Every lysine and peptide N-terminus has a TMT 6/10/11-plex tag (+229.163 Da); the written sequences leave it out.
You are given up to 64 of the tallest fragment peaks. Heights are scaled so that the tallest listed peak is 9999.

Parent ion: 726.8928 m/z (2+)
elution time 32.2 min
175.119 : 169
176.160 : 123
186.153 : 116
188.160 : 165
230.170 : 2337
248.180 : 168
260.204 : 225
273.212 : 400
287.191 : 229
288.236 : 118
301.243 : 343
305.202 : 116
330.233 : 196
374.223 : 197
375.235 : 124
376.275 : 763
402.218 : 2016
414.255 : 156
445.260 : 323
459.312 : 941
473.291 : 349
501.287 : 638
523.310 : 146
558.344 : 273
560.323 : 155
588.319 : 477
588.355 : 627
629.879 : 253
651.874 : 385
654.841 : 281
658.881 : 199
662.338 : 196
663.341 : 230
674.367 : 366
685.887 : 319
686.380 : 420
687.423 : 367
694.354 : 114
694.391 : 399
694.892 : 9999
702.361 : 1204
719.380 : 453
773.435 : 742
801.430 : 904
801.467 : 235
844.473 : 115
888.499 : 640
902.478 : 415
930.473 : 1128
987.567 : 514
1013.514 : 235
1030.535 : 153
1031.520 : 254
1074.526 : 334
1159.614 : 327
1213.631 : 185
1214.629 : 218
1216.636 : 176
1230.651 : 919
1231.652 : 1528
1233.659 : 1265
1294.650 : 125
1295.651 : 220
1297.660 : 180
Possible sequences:
- GDVSNVEM[Oxidation]K - 99%
Mods: oxidation on M8
Matched intensity: 68%
Residues whose order the peaks leave open: none
Ion assignments:
230.17: cleaved tag
287.19: b1
374.22: a2
376.28: y1
402.22: b2
459.31: y2-CH4SO
473.29: a3
501.29: b3
523.31: y2
560.32: a4
588.32: b4
588.36: y3-CH4SO
674.37: a5
687.42: y4-CH4SO
694.89: precursor-CH4SO(2+)
702.36: b5
773.44: a6
801.43: b6
801.47: y5-CH4SO
888.50: y6-CH4SO
902.48: a7
930.47: b7
987.57: y7-CH4SO
1013.51: b8-CH4SO

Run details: This one is from Drosophila melanogaster. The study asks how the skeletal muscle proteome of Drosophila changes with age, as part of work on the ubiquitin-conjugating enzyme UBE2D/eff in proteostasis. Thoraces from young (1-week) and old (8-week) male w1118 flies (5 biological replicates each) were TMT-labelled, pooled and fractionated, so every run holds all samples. Recorded for this sample: run type: fraction series; strain: w1118; material: thorax (skeletal muscle), male; mixed conditions: age 1 week and 8 weeks; fraction: 7. The peptides result from digestion with trypsin. The instrument in this experiment was Orbitrap Fusion; ions were fragmented by HCD.